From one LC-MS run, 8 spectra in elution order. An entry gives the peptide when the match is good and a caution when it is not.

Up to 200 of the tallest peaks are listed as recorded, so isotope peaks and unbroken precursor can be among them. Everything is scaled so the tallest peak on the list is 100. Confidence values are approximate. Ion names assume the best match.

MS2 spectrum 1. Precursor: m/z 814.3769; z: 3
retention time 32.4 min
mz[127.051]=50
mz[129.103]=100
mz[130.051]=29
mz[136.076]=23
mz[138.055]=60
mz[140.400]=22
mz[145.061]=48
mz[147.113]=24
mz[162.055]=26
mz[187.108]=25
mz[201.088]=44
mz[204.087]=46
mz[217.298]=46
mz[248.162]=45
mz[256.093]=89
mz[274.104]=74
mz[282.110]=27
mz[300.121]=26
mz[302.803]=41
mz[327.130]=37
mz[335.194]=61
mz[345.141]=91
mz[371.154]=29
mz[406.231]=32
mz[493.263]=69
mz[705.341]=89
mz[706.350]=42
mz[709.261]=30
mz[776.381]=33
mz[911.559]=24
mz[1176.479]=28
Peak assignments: 147.113: y1 | 248.162: y2 | 335.194: y3 | 406.231: y4 | 493.263: y5 | 705.341: y7 | 776.381: y8 | 145.061: b2 | 274.104: b3 | 345.141: b4 | 129.103: y1-18 | 127.051: b2-18 | 256.093: b3-18 | 327.130: b4-18 | 201.088: int(EA) | 282.110: int(PDS-18) | 300.121: int(PDS) | 371.154: int(APDS) | 706.350: y7 13C
Sequences that fit: {"GSEAVDSTLGRASASM[+15.9949]EAPDSASTK": "very likely"}
Formula: C96H161N29O43S | Bonds covered: 10 of 24

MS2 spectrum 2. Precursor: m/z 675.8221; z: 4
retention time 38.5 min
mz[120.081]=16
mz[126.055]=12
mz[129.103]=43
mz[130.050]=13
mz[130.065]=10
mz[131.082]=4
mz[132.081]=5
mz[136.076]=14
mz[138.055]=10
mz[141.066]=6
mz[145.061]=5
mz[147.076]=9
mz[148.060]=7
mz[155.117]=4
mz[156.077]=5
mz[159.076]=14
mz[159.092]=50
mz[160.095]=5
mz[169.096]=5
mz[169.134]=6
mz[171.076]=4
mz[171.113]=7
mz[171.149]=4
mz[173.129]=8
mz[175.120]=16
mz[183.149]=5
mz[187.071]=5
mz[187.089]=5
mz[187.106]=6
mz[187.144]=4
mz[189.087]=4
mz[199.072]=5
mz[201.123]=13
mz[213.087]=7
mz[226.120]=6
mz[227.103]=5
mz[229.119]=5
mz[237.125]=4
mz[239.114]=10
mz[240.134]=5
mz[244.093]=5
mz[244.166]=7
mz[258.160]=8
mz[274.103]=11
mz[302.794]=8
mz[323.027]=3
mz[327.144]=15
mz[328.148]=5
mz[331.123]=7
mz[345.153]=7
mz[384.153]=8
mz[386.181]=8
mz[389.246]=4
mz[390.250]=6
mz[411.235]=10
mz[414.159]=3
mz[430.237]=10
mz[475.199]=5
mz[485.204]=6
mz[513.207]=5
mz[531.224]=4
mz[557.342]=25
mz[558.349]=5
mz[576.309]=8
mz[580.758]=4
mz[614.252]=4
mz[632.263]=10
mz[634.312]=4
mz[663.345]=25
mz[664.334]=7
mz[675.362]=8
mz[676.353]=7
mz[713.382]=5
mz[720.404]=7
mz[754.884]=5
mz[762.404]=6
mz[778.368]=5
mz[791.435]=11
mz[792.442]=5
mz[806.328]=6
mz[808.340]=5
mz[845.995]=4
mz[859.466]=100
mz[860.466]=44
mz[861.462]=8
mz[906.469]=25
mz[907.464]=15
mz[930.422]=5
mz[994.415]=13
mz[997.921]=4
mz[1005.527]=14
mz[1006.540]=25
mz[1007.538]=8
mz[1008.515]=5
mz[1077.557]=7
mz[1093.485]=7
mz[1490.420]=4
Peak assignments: 175.120: y1 | 390.250: y3 | 576.309: y5 | 663.345: y6 | 762.404: y7 | 859.466: y8 | 430.237: y8(2+) | 1006.540: y9 | 1077.557: y10 | 754.884: y15(2+) | 189.087: b2 | 159.092: b3(2+) | 808.340: b8 | 994.415: b10 | 1093.485: b11 | 171.076: b2-18 | 632.263: b6-18 | 930.422: b10-64 | 244.093: int(GDA) | 274.103: int(SGE) | 331.123: int(GTGD) | 120.081: imm(F) | 860.466: y8 13C | 1007.538: y9 13C
Sequences that fit: {"STKEM[+15.9949]GASGEVVTGTGDAFPVSGESKR": "near certain"}
Formula: C111H182N32O44S | Bonds covered: 14 of 26

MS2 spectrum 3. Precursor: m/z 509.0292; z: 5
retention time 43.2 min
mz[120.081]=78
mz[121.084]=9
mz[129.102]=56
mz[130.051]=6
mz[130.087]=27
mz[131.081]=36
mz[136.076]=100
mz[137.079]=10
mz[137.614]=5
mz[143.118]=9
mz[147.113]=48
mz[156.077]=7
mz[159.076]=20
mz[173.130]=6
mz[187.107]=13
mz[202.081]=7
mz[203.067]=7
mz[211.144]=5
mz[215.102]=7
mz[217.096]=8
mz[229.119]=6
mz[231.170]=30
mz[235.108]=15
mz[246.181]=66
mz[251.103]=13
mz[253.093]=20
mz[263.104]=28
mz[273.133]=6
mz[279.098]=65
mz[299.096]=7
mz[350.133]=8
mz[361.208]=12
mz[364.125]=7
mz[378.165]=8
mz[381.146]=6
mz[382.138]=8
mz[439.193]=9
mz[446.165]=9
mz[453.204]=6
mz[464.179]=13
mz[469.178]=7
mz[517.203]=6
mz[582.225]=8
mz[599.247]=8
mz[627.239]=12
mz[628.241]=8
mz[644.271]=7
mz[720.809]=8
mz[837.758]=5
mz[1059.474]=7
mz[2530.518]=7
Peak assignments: 147.113: y1 | 246.181: y2 | 361.208: y3 | 263.104: b2 | 350.133: b3 | 464.179: b4 | 627.239: b5 | 129.102: y1-18 | 130.087: y1-17 | 446.165: b4-18 | 235.108: a2 | 599.247: a5 | 131.081: int(AS-28) | 159.076: int(AS) | 187.107: int(SV) | 202.081: int(SN) | 203.067: int(DS) | 215.102: int(VD) | 229.119: int(VE) | 253.093: int(DH) | 364.125: int(EDH-18) | 382.138: int(EDH) | 439.193: int(DHSV) | 120.081: imm(F) | 136.076: imm(Y) | 121.084: imm(F) 13C | 137.079: imm(Y) 13C | 628.241: b5 13C
Sequences that fit: {"FDSNYASAVEDHYKDDHSVDVK": "very likely"}
Formula: C110H157N29O41 | Bonds covered: 7 of 21

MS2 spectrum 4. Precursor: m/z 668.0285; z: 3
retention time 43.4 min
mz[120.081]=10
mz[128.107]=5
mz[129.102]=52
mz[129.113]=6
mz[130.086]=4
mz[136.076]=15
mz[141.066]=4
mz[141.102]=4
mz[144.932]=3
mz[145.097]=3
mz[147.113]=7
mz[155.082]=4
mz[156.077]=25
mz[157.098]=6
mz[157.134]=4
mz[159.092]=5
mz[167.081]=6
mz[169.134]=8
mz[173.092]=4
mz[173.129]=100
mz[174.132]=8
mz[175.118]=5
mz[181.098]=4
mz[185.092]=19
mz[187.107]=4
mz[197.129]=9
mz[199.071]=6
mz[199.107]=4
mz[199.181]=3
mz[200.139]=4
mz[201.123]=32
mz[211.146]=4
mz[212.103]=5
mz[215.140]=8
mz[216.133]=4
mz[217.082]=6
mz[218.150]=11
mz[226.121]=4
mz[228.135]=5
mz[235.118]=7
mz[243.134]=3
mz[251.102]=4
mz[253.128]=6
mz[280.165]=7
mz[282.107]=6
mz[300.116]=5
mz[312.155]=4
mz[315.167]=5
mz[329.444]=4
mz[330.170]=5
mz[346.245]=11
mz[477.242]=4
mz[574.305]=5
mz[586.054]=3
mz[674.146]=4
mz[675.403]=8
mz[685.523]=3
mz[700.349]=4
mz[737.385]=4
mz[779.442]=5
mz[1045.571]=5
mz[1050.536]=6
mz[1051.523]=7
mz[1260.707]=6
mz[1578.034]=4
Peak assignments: 147.113: y1 | 218.150: y2 | 346.245: y3 | 675.403: y6 | 1260.707: y11 | 779.442: y14(2+) | 201.123: b2 | 330.170: b3 | 129.102: y1-18 | 130.086: y1-17 | 200.139: y2-18 | 312.155: b3-18 | 173.129: a2 | 174.132: a2 13C
Sequences that fit: {"SLEDPSLSKEQLSEIKAK": "near certain"}
Formula: C86H148N22O32 | Bonds covered: 8 of 17

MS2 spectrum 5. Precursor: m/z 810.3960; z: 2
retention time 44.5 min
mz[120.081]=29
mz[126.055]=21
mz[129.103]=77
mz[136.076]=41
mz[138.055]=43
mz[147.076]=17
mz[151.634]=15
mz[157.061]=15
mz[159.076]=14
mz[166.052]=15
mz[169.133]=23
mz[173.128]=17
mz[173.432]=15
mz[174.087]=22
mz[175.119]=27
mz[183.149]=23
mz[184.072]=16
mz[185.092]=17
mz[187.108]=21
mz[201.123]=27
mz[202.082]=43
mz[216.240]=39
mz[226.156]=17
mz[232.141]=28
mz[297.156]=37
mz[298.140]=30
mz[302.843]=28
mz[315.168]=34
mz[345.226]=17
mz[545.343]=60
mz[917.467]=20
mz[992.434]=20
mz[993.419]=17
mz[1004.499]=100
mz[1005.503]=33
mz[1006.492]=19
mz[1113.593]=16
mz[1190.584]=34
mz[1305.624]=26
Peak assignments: 175.119: y1 | 232.141: y2 | 345.226: y3 | 545.343: y5 | 917.467: y8 | 1004.499: y9 | 1190.584: y11 | 1305.624: y12 | 202.082: b2 | 315.168: b3 | 184.072: b2-18 | 297.156: b3-18 | 298.140: b3-17 | 174.087: a2 | 173.128: int(SI-28) | 187.108: int(SV) | 201.123: int(SI) | 1005.503: y9 13C
Sequences that fit: {"NSIDSVSEQDSLLGR": "near certain"}
Formula: C65H110N20O28 | Bonds covered: 9 of 14

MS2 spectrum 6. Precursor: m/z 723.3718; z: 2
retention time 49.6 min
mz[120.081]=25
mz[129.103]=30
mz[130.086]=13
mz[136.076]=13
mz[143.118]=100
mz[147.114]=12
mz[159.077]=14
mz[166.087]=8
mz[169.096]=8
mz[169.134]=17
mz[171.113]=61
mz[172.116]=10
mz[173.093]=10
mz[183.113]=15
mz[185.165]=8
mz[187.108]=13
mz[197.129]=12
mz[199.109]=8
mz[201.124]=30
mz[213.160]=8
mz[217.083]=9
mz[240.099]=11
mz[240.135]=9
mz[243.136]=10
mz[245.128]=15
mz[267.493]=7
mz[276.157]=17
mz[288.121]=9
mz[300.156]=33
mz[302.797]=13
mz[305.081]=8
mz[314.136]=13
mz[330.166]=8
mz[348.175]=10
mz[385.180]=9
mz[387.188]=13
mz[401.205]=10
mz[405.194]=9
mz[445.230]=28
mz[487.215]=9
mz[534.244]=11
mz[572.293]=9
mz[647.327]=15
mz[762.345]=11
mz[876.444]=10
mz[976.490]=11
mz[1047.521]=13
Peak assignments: 147.114: y1 | 276.157: y2 | 405.194: y3 | 534.244: y4 | 647.327: y5 | 762.345: y6 | 976.490: y8 | 1047.521: y9 | 171.113: b2 | 300.156: b3 | 129.103: y1-18 | 130.086: y1-17 | 387.188: y3-18 | 143.118: a2 | 173.093: int(AT) | 243.136: int(LE) | 330.166: int(TLD) | 401.205: int(EVAT) | 172.116: b2 13C
Sequences that fit: {"GLEVATLDIEEEK": "near certain"}
Formula: C62H104N14O25 | Bonds covered: 10 of 12

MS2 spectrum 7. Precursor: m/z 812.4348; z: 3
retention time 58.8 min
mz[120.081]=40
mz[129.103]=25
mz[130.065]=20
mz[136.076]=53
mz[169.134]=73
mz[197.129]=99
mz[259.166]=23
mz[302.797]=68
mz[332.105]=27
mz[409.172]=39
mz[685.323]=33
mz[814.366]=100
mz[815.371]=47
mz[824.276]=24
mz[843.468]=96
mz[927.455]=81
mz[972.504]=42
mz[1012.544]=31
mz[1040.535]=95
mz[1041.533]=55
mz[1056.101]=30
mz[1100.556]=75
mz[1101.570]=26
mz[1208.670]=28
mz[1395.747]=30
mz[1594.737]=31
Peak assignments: 843.468: y8 | 972.504: y9 | 1100.556: y11 | 1395.747: y14 | 685.323: b6 | 814.366: b7 | 927.455: b8 | 1040.535: b9 | 1012.544: a9 | 169.134: int(PV-28) | 197.129: int(PV) | 815.371: b7 13C | 1041.533: b9 13C
Sequences that fit: {"EGRQDVEILPVVGAEGVERVLNG": "very likely"}
Formula: C104H175N31O36 | Bonds covered: 7 of 22

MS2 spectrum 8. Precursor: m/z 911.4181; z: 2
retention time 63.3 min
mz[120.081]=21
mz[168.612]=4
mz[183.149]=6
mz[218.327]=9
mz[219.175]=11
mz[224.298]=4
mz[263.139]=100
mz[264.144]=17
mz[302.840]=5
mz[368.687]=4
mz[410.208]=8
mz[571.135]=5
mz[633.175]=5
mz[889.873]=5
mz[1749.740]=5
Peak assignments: 263.139: b2 | 410.208: b3 | 120.081: imm(F) | 264.144: b2 13C
Sequences that fit: {"YVFTTLENQDDGYTR": "toss-up"}

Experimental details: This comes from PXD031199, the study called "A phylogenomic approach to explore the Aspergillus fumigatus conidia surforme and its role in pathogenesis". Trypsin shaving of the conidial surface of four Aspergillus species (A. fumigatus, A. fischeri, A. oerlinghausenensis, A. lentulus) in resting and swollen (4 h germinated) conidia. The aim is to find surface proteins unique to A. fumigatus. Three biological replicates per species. The peptides come from proteins digested with trypsin. Measured on Q Exactive HF.